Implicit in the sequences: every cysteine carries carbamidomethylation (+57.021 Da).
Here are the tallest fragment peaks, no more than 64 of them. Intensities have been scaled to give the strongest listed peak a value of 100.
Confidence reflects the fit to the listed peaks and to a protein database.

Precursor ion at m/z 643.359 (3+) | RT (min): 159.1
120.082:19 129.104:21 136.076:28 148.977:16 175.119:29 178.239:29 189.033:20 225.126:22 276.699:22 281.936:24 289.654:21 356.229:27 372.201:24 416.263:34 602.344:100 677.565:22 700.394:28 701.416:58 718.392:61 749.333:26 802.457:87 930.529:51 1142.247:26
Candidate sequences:
1. VSLTEAVINAQTVWGALR: highly likely, 90%
Modified residues: none
Elemental formula: C86H142N24O26
Monoisotopic mass: 1927.0527 Da
Bonds covered: 7 of 17
Protein match: Beta-hexosaminidase A (hex-1, Q22492)
Position in protein: 122-139
Observed mass: 1927.055 Da
Stretches of unproven order: V1-V7, I8-A10, G15-L17
Matched peaks:
- 175.119: y1
- 416.263: y4
- 602.344: y5
- 700.394: b7
- 701.416: y6
- 802.457: y7
- 930.529: y8

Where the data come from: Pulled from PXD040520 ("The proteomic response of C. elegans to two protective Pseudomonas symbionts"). The sample under study is from Caenorhabditis elegans. Sample details: material: whole body; genotype: wild type; treatment: Pseudomonas lurida MYb11; time: 12 h post L4 (young adult); medium: peptone-free medium plates. Digestion protease: trypsin. The mass spectrometer used was Orbitrap Fusion Lumos, with HCD as the fragmentation method.